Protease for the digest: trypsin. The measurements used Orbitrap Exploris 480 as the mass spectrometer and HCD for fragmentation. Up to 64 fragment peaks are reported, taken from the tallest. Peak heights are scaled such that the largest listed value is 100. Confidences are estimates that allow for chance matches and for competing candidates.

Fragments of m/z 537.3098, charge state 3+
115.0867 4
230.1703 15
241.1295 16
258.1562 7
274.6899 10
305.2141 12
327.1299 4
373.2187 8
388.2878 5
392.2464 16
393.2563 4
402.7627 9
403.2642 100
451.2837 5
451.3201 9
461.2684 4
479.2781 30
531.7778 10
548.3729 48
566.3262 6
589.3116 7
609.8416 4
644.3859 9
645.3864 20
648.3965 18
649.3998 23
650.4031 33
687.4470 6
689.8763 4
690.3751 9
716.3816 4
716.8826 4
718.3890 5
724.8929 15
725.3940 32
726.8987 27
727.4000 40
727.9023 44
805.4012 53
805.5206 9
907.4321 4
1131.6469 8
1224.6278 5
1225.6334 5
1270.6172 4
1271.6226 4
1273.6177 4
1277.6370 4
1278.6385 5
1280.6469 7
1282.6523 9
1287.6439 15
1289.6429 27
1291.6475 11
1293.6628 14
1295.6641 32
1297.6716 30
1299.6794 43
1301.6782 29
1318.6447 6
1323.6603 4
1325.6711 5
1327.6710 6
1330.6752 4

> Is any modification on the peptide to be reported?
Yes, the peptide bears a TMTpro tag on the N-terminus and a TMTpro tag on K9.

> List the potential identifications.
1) (+304.21)-SSPNDTRPK(+304.21) (confidence 99%)

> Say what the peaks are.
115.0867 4 n/a
230.1703 15 n/a
241.1295 16 n/a
258.1562 7 n/a
274.6899 10 y2++
305.2141 12 cleaved tag
327.1299 4 PND internal
373.2187 8 n/a
388.2878 5 n/a
392.2464 16 b1
393.2563 4 n/a
402.7627 9 n/a
403.2642 100 y4++
451.2837 5 a2
451.3201 9 y1
461.2684 4 b2-H2O
479.2781 30 b2
531.7778 10 b7++
548.3729 48 y2
566.3262 6 y7++
589.3116 7 n/a
609.8416 4 y8++
644.3859 9 n/a
645.3864 20 n/a
648.3965 18 n/a
649.3998 23 n/a
650.4031 33 n/a
687.4470 6 y3-NH3
689.8763 4 n/a
690.3751 9 b4
716.3816 4 n/a
716.8826 4 n/a
718.3890 5 n/a
724.8929 15 n/a
725.3940 32 n/a
726.8987 27 n/a
727.4000 40 n/a
727.9023 44 n/a
805.4012 53 b5
805.5206 9 y4
907.4321 4 n/a
1131.6469 8 y7
1224.6278 5 n/a
1225.6334 5 n/a
1270.6172 4 n/a
1271.6226 4 n/a
1273.6177 4 n/a
1277.6370 4 n/a
1278.6385 5 n/a
1280.6469 7 n/a
1282.6523 9 n/a
1287.6439 15 n/a
1289.6429 27 n/a
1291.6475 11 n/a
1293.6628 14 n/a
1295.6641 32 n/a
1297.6716 30 n/a
1299.6794 43 n/a
1301.6782 29 n/a
1318.6447 6 n/a
1323.6603 4 n/a
1325.6711 5 n/a
1327.6710 6 n/a
1330.6752 4 n/a